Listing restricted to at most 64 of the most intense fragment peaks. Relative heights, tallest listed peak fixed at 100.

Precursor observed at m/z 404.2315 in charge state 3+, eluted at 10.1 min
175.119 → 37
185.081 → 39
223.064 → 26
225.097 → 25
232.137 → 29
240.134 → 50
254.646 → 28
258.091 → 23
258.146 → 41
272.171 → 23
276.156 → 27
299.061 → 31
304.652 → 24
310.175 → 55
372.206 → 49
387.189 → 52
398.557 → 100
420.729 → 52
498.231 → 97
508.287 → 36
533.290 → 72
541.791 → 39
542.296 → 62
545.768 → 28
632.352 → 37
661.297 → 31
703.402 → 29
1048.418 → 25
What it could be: {"KLEHAVEKEK": 0.99}
Explained intensity: 39%
Protein match: Translation initiation factor IF-2 (infB, O67825)
Residues: 195-204
Protein's organism: Aquifex aeolicus
Residues the ladder does not order: L2-E3, E7-K8, E9-K10
Identified fragments:
  254.646 b_4^2+
  258.146 y_2-18
  276.156 y_2
  398.557 precursor-17^3+
  420.729 y_7^2+
  508.287 b_4
  533.290 y_4
  541.791 y_9^2+
  632.352 y_5
  703.402 y_6

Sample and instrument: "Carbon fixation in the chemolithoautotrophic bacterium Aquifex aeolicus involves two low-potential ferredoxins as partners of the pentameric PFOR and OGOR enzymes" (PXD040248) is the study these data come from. Taxon: Aquifex aeolicus. Shotgun proteomic profiling of the chemolithoautotrophic hyperthermophile Aquifex aeolicus grown on hydrogen, thiosulfate and CO2, to check which carbon fixation enzymes (reverse TCA cycle, putative Wood-Ljungdahl-like pathway) are produced. These two runs are duplicate total-protein extracts prepared with the S-Trap method; there is no experimental contrast. Sample conditions: strain: VF5; material: cells; medium: SME mineral medium with H2/CO2 and thiosulfate; time: late exponential phase; extract: soluble fraction. The proteins underwent trypsin digestion. Setup: Q Exactive, HCD.